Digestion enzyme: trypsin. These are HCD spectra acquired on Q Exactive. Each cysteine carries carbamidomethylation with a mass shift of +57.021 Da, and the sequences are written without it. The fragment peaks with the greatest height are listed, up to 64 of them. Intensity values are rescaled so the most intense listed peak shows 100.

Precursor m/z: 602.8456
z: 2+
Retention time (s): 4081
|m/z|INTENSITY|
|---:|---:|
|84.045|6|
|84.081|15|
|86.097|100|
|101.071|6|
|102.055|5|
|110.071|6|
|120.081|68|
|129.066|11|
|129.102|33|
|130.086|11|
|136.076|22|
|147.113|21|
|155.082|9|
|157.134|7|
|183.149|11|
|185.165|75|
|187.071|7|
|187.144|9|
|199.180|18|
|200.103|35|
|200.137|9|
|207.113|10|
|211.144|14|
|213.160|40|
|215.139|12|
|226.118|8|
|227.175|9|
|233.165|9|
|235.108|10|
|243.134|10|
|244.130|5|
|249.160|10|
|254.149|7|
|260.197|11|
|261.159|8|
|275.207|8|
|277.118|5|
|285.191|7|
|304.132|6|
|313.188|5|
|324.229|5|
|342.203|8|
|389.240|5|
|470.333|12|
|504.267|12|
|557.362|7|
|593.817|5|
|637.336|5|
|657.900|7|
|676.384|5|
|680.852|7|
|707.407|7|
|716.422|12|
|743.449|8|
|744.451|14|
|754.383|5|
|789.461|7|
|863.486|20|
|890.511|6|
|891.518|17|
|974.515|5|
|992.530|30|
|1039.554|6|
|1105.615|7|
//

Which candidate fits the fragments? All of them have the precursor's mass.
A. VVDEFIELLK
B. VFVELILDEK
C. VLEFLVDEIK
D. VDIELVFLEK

Answer C: VLEFLVDEIK.

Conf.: almost certain
Assignments:
84.045,imm E-H2O
84.081,imm K-NH3
86.097,imm L/I
102.055,imm E
120.081,imm F
129.102,y1-H2O+
130.086,y1-NH3+
147.113,y1+
185.165,a2+
213.160,b2+
215.139,int. LE-CO
233.165,int. FL-CO
243.134,int. LE
260.197,y2+
261.159,int. FL
277.118,int. EF
342.203,b3+
389.240,y3+
504.267,y4+
716.422,y6+
863.486,y7+
974.515,y8-H2O+
992.530,y8+
1105.615,y9+